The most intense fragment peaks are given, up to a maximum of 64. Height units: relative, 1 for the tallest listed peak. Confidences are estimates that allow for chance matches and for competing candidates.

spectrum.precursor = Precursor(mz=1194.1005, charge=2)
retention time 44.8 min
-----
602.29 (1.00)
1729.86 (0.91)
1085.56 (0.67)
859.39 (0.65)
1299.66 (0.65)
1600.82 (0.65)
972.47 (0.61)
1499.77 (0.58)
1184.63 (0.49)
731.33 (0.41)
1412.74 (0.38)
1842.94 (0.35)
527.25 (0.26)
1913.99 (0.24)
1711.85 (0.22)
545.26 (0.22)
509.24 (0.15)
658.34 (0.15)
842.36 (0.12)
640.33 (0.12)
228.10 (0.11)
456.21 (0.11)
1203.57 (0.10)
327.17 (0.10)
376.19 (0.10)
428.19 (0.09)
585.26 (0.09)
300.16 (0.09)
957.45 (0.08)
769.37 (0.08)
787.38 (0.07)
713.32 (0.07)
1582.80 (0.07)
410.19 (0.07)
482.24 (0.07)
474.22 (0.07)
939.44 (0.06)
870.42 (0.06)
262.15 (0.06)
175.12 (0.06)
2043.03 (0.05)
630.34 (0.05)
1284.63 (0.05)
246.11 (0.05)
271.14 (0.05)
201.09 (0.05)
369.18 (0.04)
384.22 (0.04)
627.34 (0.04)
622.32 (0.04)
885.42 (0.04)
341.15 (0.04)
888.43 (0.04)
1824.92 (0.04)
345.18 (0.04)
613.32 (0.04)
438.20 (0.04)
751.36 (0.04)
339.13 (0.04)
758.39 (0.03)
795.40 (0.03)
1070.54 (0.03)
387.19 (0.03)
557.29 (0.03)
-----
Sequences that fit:
#1 TGSVEAIETSLDVLIQEPENSR	high
Modifications: none | Elemental formula: C100H167N27O40 | Calculated monoisotopic mass: 2386.1864 Da | Share of listed intensity explained: 92% | Bond coverage: 18 of 21 | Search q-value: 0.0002 | Precursor neutral mass: 2386.186 Da | Order taken from the database: T1-S3, P18-E19
Fragment annotation:
-----
602.29 (1.00) "y5"
1729.86 (0.91) "y15"
1085.56 (0.67) "y9"
859.39 (0.65) "y7"
1299.66 (0.65) "y11"
1600.82 (0.65) "y14"
972.47 (0.61) "y8"
1499.77 (0.58) "y13"
1184.63 (0.49) "y10"
731.33 (0.41) "y6"
1412.74 (0.38) "y12"
1842.94 (0.35) "y16"
527.25 (0.26) "b6-H2O"
1913.99 (0.24) "y17"
1711.85 (0.22) "y15-H2O"
545.26 (0.22) "b6"
509.24 (0.15) "none"
658.34 (0.15) "b7"
842.36 (0.12) "y7-NH3"
640.33 (0.12) "b7-H2O"
228.10 (0.11) "b3-H2O"
456.21 (0.11) "b5-H2O"
1203.57 (0.10) "b12"
327.17 (0.10) "b4-H2O"
376.19 (0.10) "y3"
428.19 (0.09) "none"
585.26 (0.09) "y5-NH3"
300.16 (0.09) "internal-VEA"
957.45 (0.08) "b10-H2O"
769.37 (0.08) "b8-H2O"
787.38 (0.07) "b8"
713.32 (0.07) "y6-H2O"
1582.80 (0.07) "y14-H2O"
410.19 (0.07) "none"
482.24 (0.07) "none"
474.22 (0.07) "b5"
939.44 (0.06) "none"
870.42 (0.06) "b9-H2O"
262.15 (0.06) "y2"
175.12 (0.06) "y1"
2043.03 (0.05) "y18"
630.34 (0.05) "a7"
1284.63 (0.05) "b13-H2O"
246.11 (0.05) "b3"
271.14 (0.05) "none"
201.09 (0.05) "internal-EA"
369.18 (0.04) "none"
384.22 (0.04) "none"
627.34 (0.04) "none"
622.32 (0.04) "none"
885.42 (0.04) "none"
341.15 (0.04) "internal-PEN"
888.43 (0.04) "b9"
1824.92 (0.04) "y16-H2O"
345.18 (0.04) "b4"
613.32 (0.04) "none"
438.20 (0.04) "none"
751.36 (0.04) "none"
339.13 (0.04) "none"
758.39 (0.03) "none"
795.40 (0.03) "none"
1070.54 (0.03) "b11-H2O"
387.19 (0.03) "internal-SVEA"
557.29 (0.03) "none"
-----

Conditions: The study examines the role of acylamino acid-releasing enzymes (AARE), proteases acting on oxidized proteins, in plant ageing in the moss Physcomitrella and in Arabidopsis. Proteomics here covers immunoprecipitations of Citrine-tagged PpAARE isoforms from Physcomitrella protonema to identify the tagged protein and its interaction partners, including other AARE isoforms. Sample details: organism: Physcomitrella patens. Proteolysis was carried out with trypsin. The instrument was Q Exactive.